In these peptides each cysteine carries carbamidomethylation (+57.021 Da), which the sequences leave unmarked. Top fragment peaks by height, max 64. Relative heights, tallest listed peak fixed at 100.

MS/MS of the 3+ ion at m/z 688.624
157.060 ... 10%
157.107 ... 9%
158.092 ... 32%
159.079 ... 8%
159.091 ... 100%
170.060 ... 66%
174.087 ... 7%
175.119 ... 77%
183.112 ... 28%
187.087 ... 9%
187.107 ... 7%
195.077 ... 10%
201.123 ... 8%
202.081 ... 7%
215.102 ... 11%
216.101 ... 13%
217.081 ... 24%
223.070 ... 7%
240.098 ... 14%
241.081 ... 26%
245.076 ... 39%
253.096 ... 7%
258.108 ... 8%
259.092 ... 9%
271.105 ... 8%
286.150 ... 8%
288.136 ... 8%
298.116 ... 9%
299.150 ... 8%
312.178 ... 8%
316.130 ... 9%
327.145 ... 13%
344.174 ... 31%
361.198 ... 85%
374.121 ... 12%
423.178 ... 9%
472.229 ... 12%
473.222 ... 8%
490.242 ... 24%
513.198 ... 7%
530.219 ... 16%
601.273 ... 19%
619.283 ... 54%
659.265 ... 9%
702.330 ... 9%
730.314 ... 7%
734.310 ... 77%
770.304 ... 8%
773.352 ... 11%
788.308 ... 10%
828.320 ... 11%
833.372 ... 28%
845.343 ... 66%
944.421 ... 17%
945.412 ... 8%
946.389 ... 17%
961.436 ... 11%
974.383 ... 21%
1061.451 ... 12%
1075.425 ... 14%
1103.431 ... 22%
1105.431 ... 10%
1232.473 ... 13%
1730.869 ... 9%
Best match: WEREEDEEQVDEEWR
ID confidence: firm
Modifications: none
Monoisotopic mass: 2062.8504 Da
Share of listed intensity explained: 73%
Backbone bonds with an ion: 13 of 14
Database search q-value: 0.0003
Identified fragments:
157.060 ... 10% = unassigned
157.107 ... 9% = y1-H2O
158.092 ... 32% = y1-NH3
159.079 ... 8% = unassigned
159.091 ... 100% = W immonium
170.060 ... 66% = unassigned
174.087 ... 7% = unassigned
175.119 ... 77% = y1
183.112 ... 28% = unassigned
187.087 ... 9% = unassigned
187.107 ... 7% = int. VD-CO
195.077 ... 10% = unassigned
201.123 ... 8% = unassigned
202.081 ... 7% = unassigned
215.102 ... 11% = int. VD
216.101 ... 13% = unassigned
217.081 ... 24% = int. ED-CO
223.070 ... 7% = unassigned
240.098 ... 14% = int. EQ-H2O
241.081 ... 26% = int. EE-H2O
245.076 ... 39% = int. ED
253.096 ... 7% = unassigned
258.108 ... 8% = int. EQ
259.092 ... 9% = int. EE
271.105 ... 8% = unassigned
286.150 ... 8% = int. ER
288.136 ... 8% = a2
298.116 ... 9% = b2-H2O
299.150 ... 8% = unassigned
312.178 ... 8% = unassigned
316.130 ... 9% = b2
327.145 ... 13% = unassigned
344.174 ... 31% = y2-NH3
361.198 ... 85% = y2
374.121 ... 12% = int. EED
423.178 ... 9% = b6++
472.229 ... 12% = b3
473.222 ... 8% = unassigned
490.242 ... 24% = y3
513.198 ... 7% = unassigned
530.219 ... 16% = int. REED
601.273 ... 19% = b4
619.283 ... 54% = y4
659.265 ... 9% = y10-NH3++
702.330 ... 9% = unassigned
730.314 ... 7% = b5
734.310 ... 77% = y5
770.304 ... 8% = unassigned
773.352 ... 11% = unassigned
788.308 ... 10% = y12-NH3++
828.320 ... 11% = b6-NH3
833.372 ... 28% = y6
845.343 ... 66% = b6
944.421 ... 17% = unassigned
945.412 ... 8% = unassigned
946.389 ... 17% = a7
961.436 ... 11% = y7
974.383 ... 21% = b7
1061.451 ... 12% = unassigned
1075.425 ... 14% = unassigned
1103.431 ... 22% = b8
1105.431 ... 10% = unassigned
1232.473 ... 13% = unassigned
1730.869 ... 9% = unassigned

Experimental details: The protease here was trypsin. The technique used to fragment the peptides was HCD.